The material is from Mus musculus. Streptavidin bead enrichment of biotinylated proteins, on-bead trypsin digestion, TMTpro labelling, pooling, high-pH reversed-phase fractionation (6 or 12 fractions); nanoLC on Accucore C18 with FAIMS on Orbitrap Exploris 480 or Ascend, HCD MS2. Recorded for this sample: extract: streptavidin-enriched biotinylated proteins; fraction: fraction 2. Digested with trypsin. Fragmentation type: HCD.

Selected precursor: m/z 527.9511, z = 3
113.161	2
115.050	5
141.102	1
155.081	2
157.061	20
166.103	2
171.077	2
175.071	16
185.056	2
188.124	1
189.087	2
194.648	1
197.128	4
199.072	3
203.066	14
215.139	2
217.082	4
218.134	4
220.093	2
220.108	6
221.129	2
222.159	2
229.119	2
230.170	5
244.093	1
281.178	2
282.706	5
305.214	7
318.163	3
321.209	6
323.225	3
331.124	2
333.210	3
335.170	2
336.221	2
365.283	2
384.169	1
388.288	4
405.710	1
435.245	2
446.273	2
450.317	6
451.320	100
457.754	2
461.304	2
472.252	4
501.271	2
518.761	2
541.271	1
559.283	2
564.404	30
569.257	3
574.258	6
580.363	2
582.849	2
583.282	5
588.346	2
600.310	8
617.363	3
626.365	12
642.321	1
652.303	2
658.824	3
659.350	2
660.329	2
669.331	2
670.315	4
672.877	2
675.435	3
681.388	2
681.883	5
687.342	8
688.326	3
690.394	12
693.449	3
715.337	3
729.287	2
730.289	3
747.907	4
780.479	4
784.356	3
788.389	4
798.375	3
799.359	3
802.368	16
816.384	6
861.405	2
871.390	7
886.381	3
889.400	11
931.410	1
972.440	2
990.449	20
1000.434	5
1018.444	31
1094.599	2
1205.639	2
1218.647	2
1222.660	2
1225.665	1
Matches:
  SDQSRLDSELK[TMTpro] (99%)
Precursor error: -1.0 ppm
From protein: Keratin, type II cytoskeletal 1 (KRT1, P04264)
Organism: Homo sapiens
Observed mass: 1580.831 Da
Assignments:
175.07  a2
185.06  b2-H2O
189.09  int(SE-CO)
199.07  int(SE-H2O)
203.07  b2
217.08  int(SE)
229.12  int(LD)
244.09  int(DQ)
282.71  y2(2+)
305.21  intact tag
331.12  b3
335.17  b6-H2O(2+)
451.32  y1
472.25  int(SRLD)
564.40  y2
574.26  b5
582.85  y7(2+)
617.36  y8-H2O(2+)
626.37  y8(2+)
659.35  a6
669.33  b6-H2O
670.32  b6-NH3
675.44  y3-H2O
681.39  y9-H2O(2+)
681.88  y9-NH3(2+)
687.34  b6
690.39  y9(2+)
693.45  y3
747.91  y10(2+)
780.48  y4
784.36  b7-H2O
802.37  b7
861.41  a8
871.39  b8-H2O
889.40  b8
990.45  a9
1000.43  b9-H2O
1018.44  b9